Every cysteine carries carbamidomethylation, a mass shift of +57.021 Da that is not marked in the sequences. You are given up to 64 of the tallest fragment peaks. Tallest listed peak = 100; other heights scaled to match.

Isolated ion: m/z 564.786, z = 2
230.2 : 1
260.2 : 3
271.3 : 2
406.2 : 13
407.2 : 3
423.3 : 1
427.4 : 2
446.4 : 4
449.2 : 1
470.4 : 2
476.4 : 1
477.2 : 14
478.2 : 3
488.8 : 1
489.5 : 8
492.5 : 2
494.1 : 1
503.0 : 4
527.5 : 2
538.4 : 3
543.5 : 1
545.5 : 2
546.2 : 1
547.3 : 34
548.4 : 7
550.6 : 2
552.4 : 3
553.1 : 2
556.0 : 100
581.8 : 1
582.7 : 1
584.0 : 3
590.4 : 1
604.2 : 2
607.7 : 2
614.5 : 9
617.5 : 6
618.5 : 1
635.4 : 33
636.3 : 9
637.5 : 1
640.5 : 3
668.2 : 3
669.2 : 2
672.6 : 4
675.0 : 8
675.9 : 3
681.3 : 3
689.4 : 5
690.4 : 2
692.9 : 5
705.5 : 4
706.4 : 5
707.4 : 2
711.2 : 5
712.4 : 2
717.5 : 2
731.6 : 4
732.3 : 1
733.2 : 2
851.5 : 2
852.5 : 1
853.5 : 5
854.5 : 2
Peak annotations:
* 260.2 = y2 +LK
* 538.4 = y4 +YD
* 635.4 = y5 +P
* 706.4 = y6 +A
* 853.5 = y7 +F
* 617.5 = y5-H2O
* 689.4 = y6-NH3
* 406.2 = b3-NH3
* 477.2 = b4-NH3
* 556.0 = parent-H2O++
* 407.2 = b3-NH3 iso1
* 478.2 = b4-NH3 iso1
* 618.5 = y5-H2O iso1
* 636.3 = y5 iso1
* 690.4 = y6-NH3 iso1
* 707.4 = y6 iso1
* 854.5 = y7 iso1
Candidates, best first:
  QFFAPYDLK - secure
Mods: none; Cleavages seen: 5 of 8; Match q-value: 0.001; Protein match: RRM domain-containing protein (CHLRE_04g219950v5, A0A2K3DU90); Neutral mass: 1127.557 Da

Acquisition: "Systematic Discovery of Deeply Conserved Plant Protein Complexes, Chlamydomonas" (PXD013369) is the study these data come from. Species sampled: Chlamydomonas reinhardtii. Experimental condition: run type: fraction series; strain: UTEX 2337 (cell wall-less); material: whole cells; extract: nuclear extract (CelLytic PN kit); method: size exclusion fractionation (BioSep-SEC-s4000), Orbitrap Fusion; fraction: 34. The proteins had been digested by trypsin. Fragment tolerance: 0.5 m/z.